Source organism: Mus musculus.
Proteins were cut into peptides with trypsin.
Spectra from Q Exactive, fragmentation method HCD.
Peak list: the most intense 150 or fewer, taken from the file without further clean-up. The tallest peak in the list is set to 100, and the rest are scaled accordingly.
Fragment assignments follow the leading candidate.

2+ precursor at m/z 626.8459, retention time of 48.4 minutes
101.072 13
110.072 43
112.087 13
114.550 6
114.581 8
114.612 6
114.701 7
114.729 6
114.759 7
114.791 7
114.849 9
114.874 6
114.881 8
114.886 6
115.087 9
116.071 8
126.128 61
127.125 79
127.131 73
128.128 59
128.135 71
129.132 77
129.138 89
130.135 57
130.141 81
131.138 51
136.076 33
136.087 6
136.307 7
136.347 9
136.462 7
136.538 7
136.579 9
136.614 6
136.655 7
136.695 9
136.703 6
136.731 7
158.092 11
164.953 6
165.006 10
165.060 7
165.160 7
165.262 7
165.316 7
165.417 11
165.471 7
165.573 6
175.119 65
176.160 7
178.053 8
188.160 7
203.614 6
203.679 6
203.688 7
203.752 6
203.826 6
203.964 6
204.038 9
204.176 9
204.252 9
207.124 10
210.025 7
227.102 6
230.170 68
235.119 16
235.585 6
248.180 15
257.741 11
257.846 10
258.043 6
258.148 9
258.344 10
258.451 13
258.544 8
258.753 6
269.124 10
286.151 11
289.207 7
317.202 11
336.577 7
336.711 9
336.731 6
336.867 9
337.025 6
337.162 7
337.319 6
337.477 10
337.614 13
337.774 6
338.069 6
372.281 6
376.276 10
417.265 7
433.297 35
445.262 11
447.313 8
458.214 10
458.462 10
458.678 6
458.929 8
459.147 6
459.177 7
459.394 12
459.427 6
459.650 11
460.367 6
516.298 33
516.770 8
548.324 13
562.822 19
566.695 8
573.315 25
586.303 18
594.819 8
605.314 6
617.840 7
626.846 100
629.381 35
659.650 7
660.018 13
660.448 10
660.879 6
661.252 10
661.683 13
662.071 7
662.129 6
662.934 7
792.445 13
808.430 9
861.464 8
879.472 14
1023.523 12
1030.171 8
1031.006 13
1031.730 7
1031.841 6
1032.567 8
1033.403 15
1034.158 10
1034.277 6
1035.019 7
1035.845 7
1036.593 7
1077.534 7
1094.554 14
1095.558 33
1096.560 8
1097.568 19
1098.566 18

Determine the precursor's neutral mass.
(m/z − 1.00728) × 2 = 1251.677 Da.

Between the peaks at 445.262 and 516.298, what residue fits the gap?
The step is 71.036; alanine (A) has residue mass 71.037 and matches it.

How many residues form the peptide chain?
Its length is 9 residues.

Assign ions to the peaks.
mz,ion
175.12,y1
808.43,y7
317.20,b1
445.26,b2
516.30,b3
629.38,b4
792.45,b5
879.47,b6
158.09,y1-NH3
286.15,y2-NH3
861.46,b6-H2O
289.21,a1
417.27,a2
617.84,precursor-H2O^2
626.85,precursor^2
101.07,imm Q
112.09,imm R-NH3
136.08,imm Y
230.17,tag ion
126.13,reporter
127.13,reporter
127.13,reporter
128.13,reporter
128.14,reporter
129.13,reporter
129.14,reporter
130.14,reporter
130.14,reporter
131.14,reporter

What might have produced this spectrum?
[TMT6plex]-SQALYSAQR
Estimated probability: 0.99
Other candidates: n/a

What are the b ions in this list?
b1, b2, b3, b4, b5 and b6.

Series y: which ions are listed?
y1 and y7.